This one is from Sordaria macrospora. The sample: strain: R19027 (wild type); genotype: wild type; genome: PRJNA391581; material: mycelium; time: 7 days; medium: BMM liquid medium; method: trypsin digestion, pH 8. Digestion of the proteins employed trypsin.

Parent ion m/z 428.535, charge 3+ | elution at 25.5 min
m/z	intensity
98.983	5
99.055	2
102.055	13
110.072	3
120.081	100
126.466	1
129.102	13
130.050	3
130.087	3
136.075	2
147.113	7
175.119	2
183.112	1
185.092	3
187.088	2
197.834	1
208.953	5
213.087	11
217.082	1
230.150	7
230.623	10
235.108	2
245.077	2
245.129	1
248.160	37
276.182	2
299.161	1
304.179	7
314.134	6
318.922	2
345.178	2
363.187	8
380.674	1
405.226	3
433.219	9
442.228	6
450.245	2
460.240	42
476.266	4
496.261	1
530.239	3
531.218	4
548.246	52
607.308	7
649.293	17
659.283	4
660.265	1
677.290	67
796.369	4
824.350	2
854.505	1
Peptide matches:
- RFEDEFPDTK - 99%
Modified residues: none
Chemical formula: C57H82N14O20
Theoretical neutral mass: 1282.5830 Da
Explained intensity: 91%
Backbone bonds with an ion: 8 of 9
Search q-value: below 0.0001
Residues the ladder does not order: R1-F2
Assignments:
m/z 102.06: Imm-E
m/z 120.08: Imm-F
m/z 129.10: y(1)-H2O
m/z 130.09: y(1)-NH3
m/z 147.11: y(1)
m/z 185.09: int(PD-CO)
m/z 213.09: int(PD)
m/z 217.08: int(DT)
m/z 230.15: y(2)-H2O
m/z 230.62: y(4)++
m/z 245.08: int(ED)
m/z 245.13: int(FP)
m/z 248.16: y(2)
m/z 276.18: a(2)
m/z 304.18: b(2)
m/z 314.13: int(PDT)
m/z 345.18: y(3)-H2O
m/z 363.19: y(3)
m/z 405.23: a(3)
m/z 433.22: b(3)
m/z 442.23: y(4)-H2O
m/z 460.24: y(4)
m/z 530.24: b(4)-H2O
m/z 531.22: b(4)-NH3
m/z 548.25: b(4)
m/z 607.31: y(5)
m/z 649.29: a(5)
m/z 659.28: b(5)-H2O
m/z 660.27: b(5)-NH3
m/z 677.29: b(5)
m/z 824.35: b(6)